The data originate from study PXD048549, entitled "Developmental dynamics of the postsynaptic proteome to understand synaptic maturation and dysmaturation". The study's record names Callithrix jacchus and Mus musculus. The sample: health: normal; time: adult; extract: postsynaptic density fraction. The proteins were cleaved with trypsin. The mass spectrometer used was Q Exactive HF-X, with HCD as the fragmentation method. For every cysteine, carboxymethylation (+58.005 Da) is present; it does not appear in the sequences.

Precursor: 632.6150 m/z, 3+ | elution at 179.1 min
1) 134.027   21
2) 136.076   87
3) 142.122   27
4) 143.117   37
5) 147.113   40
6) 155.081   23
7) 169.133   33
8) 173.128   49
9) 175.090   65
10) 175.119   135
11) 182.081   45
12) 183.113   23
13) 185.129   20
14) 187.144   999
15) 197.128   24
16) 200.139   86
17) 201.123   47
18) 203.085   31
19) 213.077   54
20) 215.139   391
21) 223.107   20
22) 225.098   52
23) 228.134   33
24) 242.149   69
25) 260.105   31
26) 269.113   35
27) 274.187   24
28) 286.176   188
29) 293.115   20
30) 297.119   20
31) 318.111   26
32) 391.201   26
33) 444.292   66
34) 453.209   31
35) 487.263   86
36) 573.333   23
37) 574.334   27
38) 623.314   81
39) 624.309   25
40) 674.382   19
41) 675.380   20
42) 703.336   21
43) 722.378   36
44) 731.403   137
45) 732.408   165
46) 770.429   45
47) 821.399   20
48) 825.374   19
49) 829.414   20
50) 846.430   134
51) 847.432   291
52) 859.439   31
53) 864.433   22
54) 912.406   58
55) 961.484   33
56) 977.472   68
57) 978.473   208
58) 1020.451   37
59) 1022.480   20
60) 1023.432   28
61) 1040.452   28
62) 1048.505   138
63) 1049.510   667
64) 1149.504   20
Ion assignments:
mz,ion
175.119,y1
136.076,imm Y
623.314,y5
173.128,a2
201.123,b2
1020.451,y8
722.378,y6
859.439,y7
453.209,y3
183.113,b2-H2O
1149.504,y9
Proposed peptide: ISDNGPYECHVGIYDR
ID confidence: 0.90
Competing matches: none in contention
Modified residues: only the fixed ones
Elemental formula: C81H118N22O29S
Calculated mass: 1894.8156 Da
Precursor mass error: +4.0 ppm
Cleavages seen: 8 of 15
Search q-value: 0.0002
Precursor neutral mass: 1894.823 Da
Order not fixed by the main ion series: I1-S2, D3-Y7, G12-I13, Y14-D15